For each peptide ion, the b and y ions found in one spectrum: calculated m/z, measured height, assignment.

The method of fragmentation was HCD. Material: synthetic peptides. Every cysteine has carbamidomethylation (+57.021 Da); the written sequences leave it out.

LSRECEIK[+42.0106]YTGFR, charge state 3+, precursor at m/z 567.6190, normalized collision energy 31
175.1190 / 7 <y1>
201.1234 / 1 <b2>
240.6319 / 1 <y4++>
322.1874 / 1 <y2>
323.6525 / 2 <b5++>
357.2245 / 2 <b3>
379.2088 / 20 <y3>
388.1738 / 6 <b6++>
407.2163 / 6 <y6++>
463.7584 / 2 <y7++>
480.2565 / 51 <y4>
486.2671 / 3 <b4>
529.7686 / 2 <b8++>
643.3198 / 100 <y5>
646.2977 / 7 <b5>
750.8668 / 3 <y11++>
775.3403 / 53 <b6>
794.3828 / 10 <y12++>
813.4254 / 52 <y6>
888.4244 / 22 <b7>
926.5094 / 6 <y7>
1058.5299 / 10 <b8>

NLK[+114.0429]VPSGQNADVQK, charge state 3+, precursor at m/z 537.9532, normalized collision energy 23
147.1128 / 4 <y1>
228.1343 / 22 <b2>
275.1714 / 2 <y2>
337.6770 / 3 <y6++>
374.2398 / 3 <y3>
377.2163 / 1 <b6++>
401.7063 / 3 <y7++>
430.2170 / 2 <y8++>
469.7563 / 3 <b8++>
470.2722 / 18 <b3>
489.2667 / 8 <y4>
522.2595 / 54 <y10++>
526.7778 / 2 <b9++>
560.3038 / 11 <y5>
562.2964 / 1 <b10++>
569.3406 / 15 <b4>
571.7936 / 38 <y11++>
674.3468 / 22 <y6>
692.8626 / 100 <y12++>
749.4046 / 6 <y13++>
753.4254 / 2 <b6>
802.4053 / 2 <y7>
810.4468 / 2 <b7>
859.4268 / 5 <y8>
938.5054 / 2 <b8>
946.4589 / 4 <y9>
1043.5116 / 37 <y10>

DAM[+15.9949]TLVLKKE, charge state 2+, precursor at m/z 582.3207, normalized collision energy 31
148.0604 / 23 <y1>
187.0713 / 50 <b2>
276.1554 / 85 <y2>
334.1067 / 69 <b3>
404.2504 / 81 <y3>
415.7709 / 10 <y7++>
435.1544 / 50 <b4>
489.2886 / 75 <y8++>
517.3344 / 80 <y4>
524.8072 / 46 <y9++>
548.2385 / 38 <b5>
616.4028 / 100 <y5>
647.3069 / 39 <b6>
729.4869 / 52 <y6>
760.3909 / 57 <b7>
830.5346 / 83 <y7>
977.5700 / 20 <y8>

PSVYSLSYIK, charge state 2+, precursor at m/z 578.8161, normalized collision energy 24
147.1128 / 13 <y1>
185.0921 / 46 <b2>
260.1969 / 6 <y2>
284.1605 / 32 <b3>
423.2602 / 5 <y3>
447.2238 / 10 <b4>
486.7737 / 2 <y8++>
510.2922 / 11 <y4>
534.2559 / 3 <b5>
623.3763 / 11 <y5>
647.3399 / 3 <b6>
710.4083 / 42 <y6>
734.3719 / 3 <b7>
873.4716 / 100 <y7>
897.4352 / 3 <b8>
972.5400 / 68 <y8>
1010.5193 / 5 <b9>
1059.5721 / 68 <y9>

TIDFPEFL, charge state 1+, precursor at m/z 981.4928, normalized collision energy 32
132.1019 / 6 <y1>
215.1390 / 25 <b2>
279.1703 / 45 <y2>
330.1660 / 81 <b3>
408.2129 / 5 <y3>
477.2344 / 9 <b4>
505.2657 / 100 <y4>
574.2871 / 3 <b5>
652.3341 / 14 <y5>
703.3297 / 8 <b6>
850.3981 / 2 <b7>

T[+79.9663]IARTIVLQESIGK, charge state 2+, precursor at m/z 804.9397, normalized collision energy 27
147.1128 / 30 <y1>
204.1343 / 82 <y2>
317.2183 / 23 <y3>
404.2504 / 56 <y4>
533.2930 / 24 <y5>
622.3721 / 9 <y11++>
657.8906 / 64 <y12++>
661.3515 / 31 <y6>
714.4327 / 100 <y13++>
774.4356 / 25 <y7>
873.5040 / 13 <y8>
1087.6357 / 12 <y10>

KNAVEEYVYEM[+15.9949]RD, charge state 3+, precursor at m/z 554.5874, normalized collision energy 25
134.0448 / 6 <y1>
283.6156 / 1 <y4++>
290.1459 / 2 <y2>
336.1716 / 3 <b6++>
365.1472 / 41 <y5++>
413.2507 / 3 <b4>
414.6815 / 12 <y6++>
417.7032 / 12 <b7++>
437.1813 / 14 <y3>
467.2375 / 5 <b8++>
496.2131 / 3 <y7++>
542.2933 / 6 <b5>
548.7691 / 1 <b9++>
566.2239 / 34 <y4>
671.3359 / 44 <b6>
729.2872 / 100 <y5>
828.3557 / 16 <y6>
834.3992 / 64 <b7>
933.4677 / 24 <b8>
991.4189 / 2 <y7>
1096.5310 / 1 <b9>

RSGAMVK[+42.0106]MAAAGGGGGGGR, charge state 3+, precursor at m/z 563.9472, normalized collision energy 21
287.6382 / 4 <y8++>
323.1568 / 4 <y9++>
358.6754 / 5 <y10++>
386.7104 / 26 <b7++>
394.1939 / 5 <y11++>
403.2048 / 3 <y5>
452.2306 / 21 <b8++>
459.7141 / 4 <y12++>
460.2263 / 14 <y6>
487.7491 / 90 <b9++>
517.2477 / 33 <y7>
523.2677 / 92 <b10++>
558.7863 / 57 <b11++>
574.2692 / 100 <y8>
587.2970 / 17 <b12++>
602.3079 / 5 <b6>
615.8077 / 4 <b13++>
645.3063 / 53 <y9>
716.3434 / 32 <y10>
772.4134 / 23 <b7>
787.3806 / 15 <y11>
903.4539 / 16 <b8>
918.4210 / 12 <y12>
974.4910 / 10 <b9>
1045.5281 / 4 <b10>

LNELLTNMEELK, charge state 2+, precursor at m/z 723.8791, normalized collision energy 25
147.1128 / 8 <y1>
228.1343 / 47 <b2>
260.1969 / 9 <y2>
357.1768 / 77 <b3>
389.2395 / 8 <y3>
470.2609 / 45 <b4>
489.2522 / 1 <y8++>
518.2820 / 9 <y4>
545.7943 / 1 <y9++>
583.3450 / 15 <b5>
610.3156 / 3 <y10++>
649.3225 / 11 <y5>
667.3370 / 7 <y11++>
684.3926 / 3 <b6>
763.3655 / 26 <y6>
798.4356 / 1 <b7>
864.4131 / 100 <y7>
929.4761 / 2 <b8>
977.4972 / 88 <y8>
1058.5187 / 1 <b9>
1090.5813 / 37 <y9>
1187.5613 / 2 <b10>
1219.6239 / 33 <y10>
1300.6454 / 2 <b11>
1333.6667 / 4 <y11>

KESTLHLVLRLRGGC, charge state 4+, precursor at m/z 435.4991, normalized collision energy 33
179.0485 / 100 <y1>
348.6874 / 1 <b6++>
394.2292 / 13 <y10+++>
416.2345 / 1 <y7++>
431.9239 / 2 <y11+++>
465.6065 / 2 <y12+++>
465.7687 / 9 <y8++>
494.6172 / 4 <y13+++>
522.3108 / 25 <y9++>
537.6313 / 2 <y14+++>
559.3086 / 1 <b5>
590.8402 / 14 <y10++>
647.3823 / 4 <y11++>
697.9061 / 3 <y12++>
741.4221 / 2 <y13++>